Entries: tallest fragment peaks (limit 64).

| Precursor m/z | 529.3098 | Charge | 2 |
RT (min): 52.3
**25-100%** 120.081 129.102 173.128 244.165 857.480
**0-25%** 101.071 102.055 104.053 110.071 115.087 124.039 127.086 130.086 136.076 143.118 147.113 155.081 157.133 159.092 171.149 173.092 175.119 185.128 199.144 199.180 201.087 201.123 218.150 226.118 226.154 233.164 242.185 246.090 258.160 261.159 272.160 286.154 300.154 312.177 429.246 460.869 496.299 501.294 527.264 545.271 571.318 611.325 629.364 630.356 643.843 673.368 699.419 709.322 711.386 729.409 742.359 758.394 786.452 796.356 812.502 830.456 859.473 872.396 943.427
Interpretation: SIAIKPWDK
Estimated confidence: very likely
PTMs: none; Calculated mass: 1056.5968 Da
What each peak is:
147.11	y1
545.27	y4
673.37	y5
786.45	y6
857.48	y7
429.25	y7++
201.12	b2
272.16	b3
129.10	y1-H2O
130.09	y1-NH3
527.26	y4-H2O
173.13	a2
244.17	a3
157.13	internal IA-CO
185.13	internal IA
226.15	internal KP
242.19	internal IK
159.09	Imm-W
Likely also present: AEVFDALHR [z=2] - y1 175.12, b2 201.09, b3 300.15, y2 312.18, y4 496.30, y5 611.33, y6 758.39

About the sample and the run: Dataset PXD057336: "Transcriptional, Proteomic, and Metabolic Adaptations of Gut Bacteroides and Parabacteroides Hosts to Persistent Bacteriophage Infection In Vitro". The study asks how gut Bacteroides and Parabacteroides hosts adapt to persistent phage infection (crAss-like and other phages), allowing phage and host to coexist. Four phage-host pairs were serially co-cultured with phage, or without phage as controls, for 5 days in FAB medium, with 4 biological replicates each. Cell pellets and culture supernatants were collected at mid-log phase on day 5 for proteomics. Protein digestion was performed with trypsin. The measurements used Orbitrap Exploris 480 as the mass spectrometer and HCD for fragmentation.